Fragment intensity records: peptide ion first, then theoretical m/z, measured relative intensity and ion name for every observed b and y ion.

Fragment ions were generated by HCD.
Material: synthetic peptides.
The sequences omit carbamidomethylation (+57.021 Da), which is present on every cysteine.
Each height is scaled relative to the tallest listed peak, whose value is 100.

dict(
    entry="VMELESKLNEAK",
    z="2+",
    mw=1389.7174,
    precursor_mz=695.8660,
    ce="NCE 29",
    mz_array=[147.113, 218.150, 231.116, 347.193, 360.159, 461.235, 522.773, 574.320, 587.295, 817.412, 930.496, 1044.539, 1173.582, 1244.619],
    intensity_array=[65, 100, 10, 22, 11, 56, 3, 24, 19, 25, 31, 27, 40, 28],
    ion=["y1+", "y2+", "b2+", "y3+", "b3+", "y4+", "b9++", "y5+", "b10++", "b7+", "b8+", "b9+", "b10+", "b11+"]
)

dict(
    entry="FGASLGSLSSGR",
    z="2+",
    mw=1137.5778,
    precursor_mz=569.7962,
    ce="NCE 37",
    mz_array=[175.119, 205.097, 232.140, 276.134, 319.172, 363.166, 406.204, 519.289, 606.321, 663.342, 776.426, 863.458, 934.495, 991.517],
    intensity_array=[8, 64, 3, 14, 5, 5, 16, 11, 19, 100, 26, 30, 9, 14],
    ion=["y1+", "b2+", "y2+", "b3+", "y3+", "b4+", "y4+", "y5+", "y6+", "y7+", "y8+", "y9+", "y10+", "y11+"]
)

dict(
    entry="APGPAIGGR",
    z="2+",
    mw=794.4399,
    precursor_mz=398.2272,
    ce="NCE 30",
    mz_array=[169.097, 175.119, 226.119, 285.672, 289.162, 314.182, 323.171, 362.709, 402.246, 473.283, 570.336, 627.357, 724.410],
    intensity_array=[20, 3, 13, 52, 24, 6, 6, 61, 23, 25, 35, 100, 7],
    ion=["b2+", "y1+", "b3+", "y6++", "y3+", "y7++", "b4+", "y8++", "y4+", "y5+", "y6+", "y7+", "y8+"]
)

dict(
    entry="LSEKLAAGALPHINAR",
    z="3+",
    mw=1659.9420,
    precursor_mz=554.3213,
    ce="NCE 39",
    mz_array=[175.119, 201.123, 246.156, 305.675, 330.166, 354.201, 360.199, 410.743, 458.261, 473.283, 474.772, 510.291, 545.809, 571.345, 602.352, 610.342, 642.382, 666.399, 707.395, 708.404, 713.419, 770.441, 820.479, 841.478, 891.516, 948.537, 954.562, 1019.574, 1090.612, 1203.696],
    intensity_array=[11, 8, 2, 33, 3, 35, 12, 3, 5, 33, 3, 4, 6, 6, 2, 27, 3, 1, 100, 26, 2, 5, 8, 8, 3, 11, 2, 8, 8, 3],
    ion=["y1+", "b2+", "y2+", "y5++", "b3+", "y6++", "y3+", "y7++", "b4+", "y4+", "y9++", "y10++", "y11++", "b5+", "y12++", "y5+", "b6+", "y13++", "y6+", "b14++", "b7+", "b8+", "y7+", "b9+", "y8+", "y9+", "b10+", "y10+", "y11+", "y12+"]
)

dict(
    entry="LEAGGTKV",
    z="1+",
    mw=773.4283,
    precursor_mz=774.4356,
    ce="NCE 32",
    mz_array=[243.134, 246.181, 314.171, 347.229, 404.250, 428.214, 461.272, 529.262, 532.309, 657.357, 661.352],
    intensity_array=[30, 53, 12, 24, 19, 5, 47, 17, 100, 22, 16],
    ion=["b2+", "y2+", "b3+", "y3+", "y4+", "b5+", "y5+", "b6+", "y6+", "b7+", "y7+"]
)